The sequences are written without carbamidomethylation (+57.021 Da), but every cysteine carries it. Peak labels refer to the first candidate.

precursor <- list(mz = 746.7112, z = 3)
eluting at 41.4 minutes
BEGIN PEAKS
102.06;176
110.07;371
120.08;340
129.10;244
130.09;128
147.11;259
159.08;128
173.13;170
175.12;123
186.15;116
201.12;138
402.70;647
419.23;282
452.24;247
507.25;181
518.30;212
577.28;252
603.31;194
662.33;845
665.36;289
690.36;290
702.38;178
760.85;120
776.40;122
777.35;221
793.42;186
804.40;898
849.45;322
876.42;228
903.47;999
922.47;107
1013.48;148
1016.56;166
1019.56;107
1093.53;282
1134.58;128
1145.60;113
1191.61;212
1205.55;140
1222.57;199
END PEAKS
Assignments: 147.11: y1, 419.23: y4, 518.30: y5, 665.36: y6, 793.42: y7, 922.47: y8, 1093.53: y10, 1222.57: y11, 577.28: b5, 690.36: b6, 804.40: b7, 402.70: b7++, 903.47: b8, 452.24: b8++, 1016.56: b9, 1145.60: b10, 129.10: y1-H2O, 130.09: y1-NH3, 201.12: y2-NH3, 776.40: y7-NH3, 1205.55: y11-NH3, 159.08: int SA, 102.06: Imm-E, 110.07: Imm-H, 120.08: Imm-F
Top candidate: [Delta:H(2)C(2)]-LGEHNINVLEGNEQFVNSAK
How sure: more likely than not

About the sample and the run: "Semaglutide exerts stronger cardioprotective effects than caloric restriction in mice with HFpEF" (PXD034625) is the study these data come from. Organism: Mus musculus. Aged female mice were fed a high-fat diet with angiotensin II infusion to model HFpEF, then treated with semaglutide, vehicle or pair feeding, and compared with chow controls. Left ventricle and plasma proteomes were measured. Sample details: material: blood plasma. The proteins had been digested by trypsin. Fragmentation: HCD.